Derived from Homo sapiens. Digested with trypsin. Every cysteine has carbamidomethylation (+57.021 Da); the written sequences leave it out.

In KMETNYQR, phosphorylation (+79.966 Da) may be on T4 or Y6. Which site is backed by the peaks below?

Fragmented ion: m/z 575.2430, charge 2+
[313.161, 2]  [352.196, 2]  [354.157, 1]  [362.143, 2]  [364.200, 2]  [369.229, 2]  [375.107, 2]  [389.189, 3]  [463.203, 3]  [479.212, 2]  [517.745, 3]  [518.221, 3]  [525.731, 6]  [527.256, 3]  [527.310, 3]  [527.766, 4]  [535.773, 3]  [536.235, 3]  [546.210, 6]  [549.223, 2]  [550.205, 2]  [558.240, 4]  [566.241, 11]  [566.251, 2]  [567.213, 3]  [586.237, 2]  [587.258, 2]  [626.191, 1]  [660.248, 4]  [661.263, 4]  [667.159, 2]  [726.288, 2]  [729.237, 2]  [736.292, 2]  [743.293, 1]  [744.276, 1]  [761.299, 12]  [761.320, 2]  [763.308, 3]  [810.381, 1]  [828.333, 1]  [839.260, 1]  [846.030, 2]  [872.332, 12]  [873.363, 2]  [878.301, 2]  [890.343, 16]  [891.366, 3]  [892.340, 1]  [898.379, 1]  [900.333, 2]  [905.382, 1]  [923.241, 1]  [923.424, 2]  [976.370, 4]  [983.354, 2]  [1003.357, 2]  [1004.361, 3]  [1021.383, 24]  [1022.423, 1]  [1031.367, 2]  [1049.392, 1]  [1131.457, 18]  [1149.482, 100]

Modified at Y6: KMETNY[+79.9663]QR. On the basis of y3 at 546.210 and y4 at 660.248, the site that fits is Y6, not T4.

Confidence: 0.99
Labelled peaks:
ion	m/z
b3	389.189
y3	546.210
p-H2O++	566.241
y4	660.248
y5-H2O	743.293
y5-NH3	744.276
y5	761.299
y6-H2O	872.332
y6	890.343
y7-NH3	1004.361
y7	1021.383
p	1149.482